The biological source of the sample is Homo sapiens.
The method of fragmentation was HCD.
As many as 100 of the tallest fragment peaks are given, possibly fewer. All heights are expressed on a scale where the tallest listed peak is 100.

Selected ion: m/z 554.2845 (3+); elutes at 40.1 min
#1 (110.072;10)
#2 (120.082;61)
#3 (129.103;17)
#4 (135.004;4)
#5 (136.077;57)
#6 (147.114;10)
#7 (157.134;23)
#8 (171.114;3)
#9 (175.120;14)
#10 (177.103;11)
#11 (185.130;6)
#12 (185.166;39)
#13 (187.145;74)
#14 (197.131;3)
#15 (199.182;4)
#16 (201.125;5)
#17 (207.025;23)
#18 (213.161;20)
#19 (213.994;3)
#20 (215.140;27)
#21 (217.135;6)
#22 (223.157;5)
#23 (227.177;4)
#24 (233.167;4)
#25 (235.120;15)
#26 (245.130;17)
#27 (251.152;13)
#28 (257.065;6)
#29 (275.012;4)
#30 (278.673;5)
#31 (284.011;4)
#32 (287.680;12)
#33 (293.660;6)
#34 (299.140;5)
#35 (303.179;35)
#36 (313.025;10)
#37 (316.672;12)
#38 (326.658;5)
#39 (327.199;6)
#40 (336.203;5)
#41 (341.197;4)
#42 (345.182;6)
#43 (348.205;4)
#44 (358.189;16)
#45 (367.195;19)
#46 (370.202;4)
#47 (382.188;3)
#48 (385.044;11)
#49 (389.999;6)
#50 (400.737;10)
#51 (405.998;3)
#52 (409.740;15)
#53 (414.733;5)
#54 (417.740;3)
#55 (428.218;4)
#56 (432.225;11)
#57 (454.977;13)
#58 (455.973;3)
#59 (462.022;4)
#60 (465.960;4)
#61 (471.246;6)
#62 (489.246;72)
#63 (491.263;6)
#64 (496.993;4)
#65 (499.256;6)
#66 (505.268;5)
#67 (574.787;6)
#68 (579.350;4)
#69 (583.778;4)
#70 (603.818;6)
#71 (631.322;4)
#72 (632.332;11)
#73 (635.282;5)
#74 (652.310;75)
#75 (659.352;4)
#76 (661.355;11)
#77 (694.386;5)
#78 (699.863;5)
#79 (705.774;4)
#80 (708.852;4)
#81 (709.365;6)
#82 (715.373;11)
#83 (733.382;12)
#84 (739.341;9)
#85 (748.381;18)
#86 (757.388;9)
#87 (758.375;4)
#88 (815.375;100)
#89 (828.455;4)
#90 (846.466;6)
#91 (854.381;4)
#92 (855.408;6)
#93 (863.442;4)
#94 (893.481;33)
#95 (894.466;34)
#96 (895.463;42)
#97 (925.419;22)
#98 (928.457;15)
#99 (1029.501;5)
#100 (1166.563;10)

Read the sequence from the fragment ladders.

Precursor: m/z 554.2845; charge: 3+; neutral mass: 1659.832 Da.

y-ion ladder, read starting at the C-terminus, from H2O plus a proton (19.018):
y1 175.120: +156.102 = R
y2 303.179: +128.059 = Q
y3 432.225: +129.046 = E
y4 489.246: +57.021 = G
y5 652.310: +163.064 = Y
y6 815.375: +163.065 = Y
y7 928.457: +113.082 = L/I
y8 1029.501: +101.044 = T
y9 1166.563: +137.062 = H
Subtract the last y ion from the whole peptide (MH+): 494.28 = a gap, left open

For the b series, read from the N-terminus and start from a proton (1.007):
b2 245.130: +244.123 = a mass that would fit F + P, or L/I + M
b3 382.188: +137.058 = H
b5 632.332: +250.144 = a mass that would fit H + L/I
b6 733.382: +101.050 = T
b7 846.466: +113.084 = L/I

Across the two ladders, b 382.188 to the complement of y 1166.563: 113.10 = L/I

Combined: (244.123 Da)HLHTLYYGEQR. These steps give only the mass of each gap. Any L could be I.

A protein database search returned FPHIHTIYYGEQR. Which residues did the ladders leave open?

The gap of 244.123 is FP, calculated 244.121.
The peptide's calculated mass is 1659.816 Da.

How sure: 99%
Peaks accounted for: {"175.120": "y1", "303.179": "y2", "432.225": "y3", "489.246": "y4", "652.310": "y5", "326.658": "y5^2+", "815.375": "y6", "928.457": "y7", "1029.501": "y8", "1166.563": "y9", "583.778": "y9^2+", "708.852": "y11^2+", "757.388": "y12^2+", "245.130": "b2", "382.188": "b3", "632.332": "b5", "316.672": "b5^2+", "733.382": "b6", "367.195": "b6^2+", "846.466": "b7", "505.268": "b8^2+", "635.282": "y5-17", "574.787": "y9-18^2+", "631.322": "y10-18^2+", "699.863": "y11-18^2+", "748.381": "y12-18^2+", "715.373": "b6-18", "358.189": "b6-18^2+", "828.455": "b7-18", "414.733": "b7-18^2+", "217.135": "a2", "187.145": "internal-TI-28", "197.131": "internal-TI-18", "215.140": "internal-TI", "223.157": "internal-HI-28", "235.120": "internal-PH", "251.152": "internal-HI", "348.205": "internal-PHI", "110.072": "immonium H", "120.082": "immonium F", "136.077": "immonium Y"}